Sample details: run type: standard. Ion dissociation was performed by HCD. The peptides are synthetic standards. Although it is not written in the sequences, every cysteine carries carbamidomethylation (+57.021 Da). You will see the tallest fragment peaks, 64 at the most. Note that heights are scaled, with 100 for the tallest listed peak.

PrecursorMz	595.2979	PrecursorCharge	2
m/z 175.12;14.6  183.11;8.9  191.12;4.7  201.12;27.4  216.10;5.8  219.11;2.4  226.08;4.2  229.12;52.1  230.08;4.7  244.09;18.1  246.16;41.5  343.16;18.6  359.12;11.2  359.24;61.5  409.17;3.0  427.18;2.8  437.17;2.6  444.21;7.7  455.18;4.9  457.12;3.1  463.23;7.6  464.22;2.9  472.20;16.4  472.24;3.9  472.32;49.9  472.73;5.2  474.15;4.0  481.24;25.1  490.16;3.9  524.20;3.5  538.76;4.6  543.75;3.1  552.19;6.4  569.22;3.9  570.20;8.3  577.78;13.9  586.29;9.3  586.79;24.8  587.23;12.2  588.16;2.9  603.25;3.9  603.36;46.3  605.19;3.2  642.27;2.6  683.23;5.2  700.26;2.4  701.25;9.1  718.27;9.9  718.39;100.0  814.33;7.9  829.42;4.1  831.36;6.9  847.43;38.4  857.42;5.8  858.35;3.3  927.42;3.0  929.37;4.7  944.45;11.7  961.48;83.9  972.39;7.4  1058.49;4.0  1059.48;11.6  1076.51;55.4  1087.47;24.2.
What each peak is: 175.12 [y1 +R], 246.16 [y2 +A], 359.24 [y3 +I], 472.32 [y4 +I], 603.36 [y5 +M], 718.39 [y6 +D], 847.43 [y7 +E], 961.48 [y8 +N], 481.24 [y8++], 1076.51 [y9 +D], 538.76 [y9++], 229.12 [b2 +LD], 343.16 [b3 +N], 472.20 [b4 +E], 587.23 [b5 +D], 718.27 [b6 +M], 831.36 [b7 +I], 829.42 [y7-H2O], 472.24 [y8-H2O++], 472.73 [y8-NH3++], 1058.49 [y9-H2O], 1059.48 [y9-NH3], 455.18 [b4-NH3], 569.22 [b5-H2O], 570.20 [b5-NH3], 700.26 [b6-H2O], 701.25 [b6-NH3], 814.33 [b7-NH3], 201.12 [a2], 444.21 [a4], 586.29 [p-H2O++], 586.79 [p-NH3++], 216.10 [int. NE-CO], 226.08 [int. NE-H2O], 230.08 [int. DN], 244.09 [int. NE], 359.12 [int. DNE], 474.15 [int. DNED], 490.16 [int. NEDM]
Proposed peptides:
* LDNEDMIIAR (0.99)
Formula: C49H84N14O18S; Monoisotopic mass: 1188.5809 Da; Precursor mass error: +0.3 ppm; Precursor neutral mass: 1188.581 Da